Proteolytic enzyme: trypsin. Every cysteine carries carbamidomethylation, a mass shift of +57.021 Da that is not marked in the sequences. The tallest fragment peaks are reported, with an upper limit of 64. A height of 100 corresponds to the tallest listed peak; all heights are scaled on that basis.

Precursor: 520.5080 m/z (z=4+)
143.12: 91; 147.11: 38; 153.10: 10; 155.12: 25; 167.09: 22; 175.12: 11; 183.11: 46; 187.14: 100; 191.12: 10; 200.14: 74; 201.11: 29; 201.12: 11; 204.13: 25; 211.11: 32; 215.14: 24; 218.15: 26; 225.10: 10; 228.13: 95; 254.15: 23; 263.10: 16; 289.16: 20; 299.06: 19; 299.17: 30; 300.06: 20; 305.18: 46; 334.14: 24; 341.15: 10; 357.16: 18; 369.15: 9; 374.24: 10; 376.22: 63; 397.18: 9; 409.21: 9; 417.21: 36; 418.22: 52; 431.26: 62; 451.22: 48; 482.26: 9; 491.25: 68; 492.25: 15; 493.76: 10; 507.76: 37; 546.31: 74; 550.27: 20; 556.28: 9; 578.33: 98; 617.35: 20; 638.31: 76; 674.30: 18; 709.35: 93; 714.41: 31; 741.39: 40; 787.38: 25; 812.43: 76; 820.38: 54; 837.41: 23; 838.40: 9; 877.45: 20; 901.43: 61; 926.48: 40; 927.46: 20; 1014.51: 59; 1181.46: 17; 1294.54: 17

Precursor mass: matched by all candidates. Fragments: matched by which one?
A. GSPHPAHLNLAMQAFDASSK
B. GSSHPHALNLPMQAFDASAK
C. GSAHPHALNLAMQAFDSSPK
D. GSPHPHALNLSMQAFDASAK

B (GSSHPHALNLPMQAFDASAK).

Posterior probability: 99%
Peak assignments:
709.35  y7
638.31  y6
200.14  y2-H2O
491.25  y5
376.22  y4
901.43  b9
1014.51  b10
820.38  y8-NH3
451.22  b9^2
305.18  y3
147.11  y1
507.76  b10^2
299.17  int. ALN
218.15  y2
787.38  b8
334.14  int. AFD
837.41  y8
357.16  int. PMQ
674.30  b7
201.12  y2-NH3
341.15  a4
556.28  b11^2
369.15  b4